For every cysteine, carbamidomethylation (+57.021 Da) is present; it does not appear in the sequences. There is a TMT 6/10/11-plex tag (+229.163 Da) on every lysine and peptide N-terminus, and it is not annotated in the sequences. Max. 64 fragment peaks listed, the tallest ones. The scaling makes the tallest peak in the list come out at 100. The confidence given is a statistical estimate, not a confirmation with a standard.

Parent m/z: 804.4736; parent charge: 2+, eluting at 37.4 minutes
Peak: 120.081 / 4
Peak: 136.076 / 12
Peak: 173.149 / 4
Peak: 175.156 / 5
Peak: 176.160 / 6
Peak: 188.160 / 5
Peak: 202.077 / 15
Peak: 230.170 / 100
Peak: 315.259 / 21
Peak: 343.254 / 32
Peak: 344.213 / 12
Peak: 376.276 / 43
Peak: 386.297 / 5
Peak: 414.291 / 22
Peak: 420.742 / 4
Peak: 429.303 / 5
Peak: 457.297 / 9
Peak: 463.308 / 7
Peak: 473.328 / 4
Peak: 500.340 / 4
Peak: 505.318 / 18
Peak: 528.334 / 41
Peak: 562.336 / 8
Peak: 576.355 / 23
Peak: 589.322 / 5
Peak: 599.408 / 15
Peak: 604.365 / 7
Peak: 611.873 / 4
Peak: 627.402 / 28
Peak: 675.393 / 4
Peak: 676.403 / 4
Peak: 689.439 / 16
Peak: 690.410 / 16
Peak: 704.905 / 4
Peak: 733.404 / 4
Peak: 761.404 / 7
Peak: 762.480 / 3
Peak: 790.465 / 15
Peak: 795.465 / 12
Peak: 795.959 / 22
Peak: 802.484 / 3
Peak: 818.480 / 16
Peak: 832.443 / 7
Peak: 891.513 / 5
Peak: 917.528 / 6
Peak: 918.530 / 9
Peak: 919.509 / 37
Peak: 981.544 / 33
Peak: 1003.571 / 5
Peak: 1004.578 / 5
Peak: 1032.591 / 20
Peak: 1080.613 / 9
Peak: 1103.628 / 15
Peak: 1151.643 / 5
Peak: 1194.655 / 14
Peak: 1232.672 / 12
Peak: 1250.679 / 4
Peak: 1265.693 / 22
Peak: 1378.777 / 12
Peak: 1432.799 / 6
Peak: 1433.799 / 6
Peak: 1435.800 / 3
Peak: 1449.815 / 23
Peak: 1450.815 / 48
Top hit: LANVYELAEK
How sure: 99%
Modifications: only the fixed ones
Formula: C68[13C]8H124N14[15N]2O21
Theoretical neutral mass: 1606.9336 Da
Precursor error: -0.6 ppm
Backbone bonds with an ion: 9 of 9
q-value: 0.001
Observed mass: 1606.933 Da
Order taken from the database: none
Fragment assignments: 230.170 whole tag | 376.276 y1+ | 528.334 b3+ | 919.509 b6+ | 981.544 y6+ | 343.254 b1+ | 627.402 b4+ | 576.355 y3+ | 1265.693 y9+ | 795.959 parent-NH3++ | 414.291 b2+ | 315.259 a1+ | 1032.591 b7+ | 505.318 y2+ | 689.439 y4+ | 818.480 y5+ | 1103.628 b8+ | 790.465 b5+ | 599.408 a4+ | 1194.655 y8+ | 1232.672 b9+ | 136.076 imm(Y) | 795.465 parent-H2O++ | 1080.613 y7+ | 386.297 a2+ | 589.322 y8-NH3++ | 891.513 a6+ | 500.340 a3+

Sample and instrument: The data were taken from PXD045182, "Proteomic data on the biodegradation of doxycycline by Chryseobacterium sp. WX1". Origin (species): Chryseobacterium sp. P567. The sample: strain: WX1; material: cells; time: 24 h; medium: doxycycline degradation medium. Digestion of the proteins employed trypsin. Run on Orbitrap Exploris 480, fragmented with HCD.